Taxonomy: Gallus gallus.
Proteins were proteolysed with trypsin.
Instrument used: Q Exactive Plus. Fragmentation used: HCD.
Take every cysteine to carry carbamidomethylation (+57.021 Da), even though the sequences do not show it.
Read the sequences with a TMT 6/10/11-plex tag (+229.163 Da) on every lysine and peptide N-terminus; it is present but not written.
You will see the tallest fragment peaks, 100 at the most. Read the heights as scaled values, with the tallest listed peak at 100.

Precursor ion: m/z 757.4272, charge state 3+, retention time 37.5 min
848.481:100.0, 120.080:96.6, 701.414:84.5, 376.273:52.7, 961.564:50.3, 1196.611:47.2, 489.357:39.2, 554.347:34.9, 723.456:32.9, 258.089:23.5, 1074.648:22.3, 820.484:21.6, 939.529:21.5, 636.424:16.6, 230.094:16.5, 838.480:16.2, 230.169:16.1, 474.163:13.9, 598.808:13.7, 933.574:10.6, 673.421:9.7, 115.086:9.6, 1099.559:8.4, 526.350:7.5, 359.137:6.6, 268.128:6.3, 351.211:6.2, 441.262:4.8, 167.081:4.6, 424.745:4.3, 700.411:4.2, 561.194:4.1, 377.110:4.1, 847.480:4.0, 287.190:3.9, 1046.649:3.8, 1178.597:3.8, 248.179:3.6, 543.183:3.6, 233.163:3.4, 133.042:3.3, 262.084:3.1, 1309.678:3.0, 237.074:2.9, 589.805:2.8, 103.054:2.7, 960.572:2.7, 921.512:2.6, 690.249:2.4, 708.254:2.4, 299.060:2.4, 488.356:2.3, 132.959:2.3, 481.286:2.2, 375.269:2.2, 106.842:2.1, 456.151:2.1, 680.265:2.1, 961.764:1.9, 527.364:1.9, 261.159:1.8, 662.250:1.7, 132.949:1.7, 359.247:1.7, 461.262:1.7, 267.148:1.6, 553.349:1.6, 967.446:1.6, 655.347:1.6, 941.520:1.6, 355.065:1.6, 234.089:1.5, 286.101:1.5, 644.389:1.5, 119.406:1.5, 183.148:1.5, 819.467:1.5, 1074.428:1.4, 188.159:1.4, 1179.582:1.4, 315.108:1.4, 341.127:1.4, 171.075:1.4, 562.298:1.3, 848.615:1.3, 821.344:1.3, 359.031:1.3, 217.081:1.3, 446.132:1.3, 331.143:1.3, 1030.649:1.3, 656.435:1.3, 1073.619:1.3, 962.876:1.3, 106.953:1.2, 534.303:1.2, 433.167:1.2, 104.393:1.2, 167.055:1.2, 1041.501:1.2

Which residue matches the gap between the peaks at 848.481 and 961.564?
gap=113.083; residue=leucine or isoleucine (L/I); residue mass=113.084

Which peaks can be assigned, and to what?
376.273 y1
489.357 y2
636.424 y3
723.456 y4
838.480 y5
939.529 y6
1099.559 y7
1196.611 y8
598.808 y8^2
655.347 y9^2
287.190 b1
441.262 b3
554.347 b4
701.414 b5
848.481 b6
961.564 b7
1074.648 b8
359.247 y1-NH3
921.512 y6-H2O
461.262 y6-H2O^2
1178.597 y8-H2O
1179.582 y8-NH3
589.805 y8-H2O^2
526.350 a4
673.421 a5
820.484 a6
933.574 a7
1046.649 a8
217.081 internal TD
230.094 internal PC-CO
233.163 internal LF-CO
234.089 internal CT-CO
258.089 internal PC
261.159 internal LF
262.084 internal CT
341.127 internal PCT-H2O
359.137 internal PCT
377.110 internal CTD
474.163 internal PCTD
561.194 internal PCTDS
562.298 internal PGLFF
120.080 imm. F
133.042 imm. C(cam)
230.169 whole tag

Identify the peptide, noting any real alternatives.
1. GPGLFFILPCTDSFIK, almost certain

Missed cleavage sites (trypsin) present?
Count: 0.